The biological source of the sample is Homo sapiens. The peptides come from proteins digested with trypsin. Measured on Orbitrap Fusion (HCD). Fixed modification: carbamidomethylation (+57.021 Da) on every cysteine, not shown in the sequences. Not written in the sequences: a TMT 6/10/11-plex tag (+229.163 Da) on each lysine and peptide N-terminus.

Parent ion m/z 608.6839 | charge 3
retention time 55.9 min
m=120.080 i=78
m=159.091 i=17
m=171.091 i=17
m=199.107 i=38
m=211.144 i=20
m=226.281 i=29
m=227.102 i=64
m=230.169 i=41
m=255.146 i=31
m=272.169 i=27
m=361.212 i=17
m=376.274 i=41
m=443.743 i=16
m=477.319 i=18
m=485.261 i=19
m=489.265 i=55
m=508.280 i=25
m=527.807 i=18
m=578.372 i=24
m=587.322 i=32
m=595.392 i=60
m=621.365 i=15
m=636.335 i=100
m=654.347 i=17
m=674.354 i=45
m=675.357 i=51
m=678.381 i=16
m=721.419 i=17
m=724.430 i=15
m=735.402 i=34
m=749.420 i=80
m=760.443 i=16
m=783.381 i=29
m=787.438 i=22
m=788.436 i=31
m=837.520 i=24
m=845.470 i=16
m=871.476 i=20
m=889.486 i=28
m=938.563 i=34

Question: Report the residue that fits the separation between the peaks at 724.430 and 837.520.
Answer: Delta = 113.090; match: leucine or isoleucine (L/I) (residue mass 113.084).

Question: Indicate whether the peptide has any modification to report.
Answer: The answer is no.

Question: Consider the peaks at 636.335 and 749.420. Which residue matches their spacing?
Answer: Delta = 113.085; match: leucine or isoleucine (L/I) (residue mass 113.084).

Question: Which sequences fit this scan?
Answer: GMAFLHTLEPLIPR
How sure: almost certain

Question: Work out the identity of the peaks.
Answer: 272.169 is y2; 595.392 is y5; 724.430 is y6; 837.520 is y7; 938.563 is y8; 489.265 is b3; 636.335 is b4; 749.420 is b5; 443.743 is b6^2; 255.146 is y2-NH3; 578.372 is y5-NH3; 485.261 is b7-H2O^2; 199.107 is internal EP-CO; 211.144 is internal PL; 227.102 is internal EP; 120.080 is F immonium; 230.169 is cleaved tag

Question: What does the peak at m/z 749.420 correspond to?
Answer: The peak at m/z 749.420 is b5: the first 5 residues (GMAFL), charge 1+.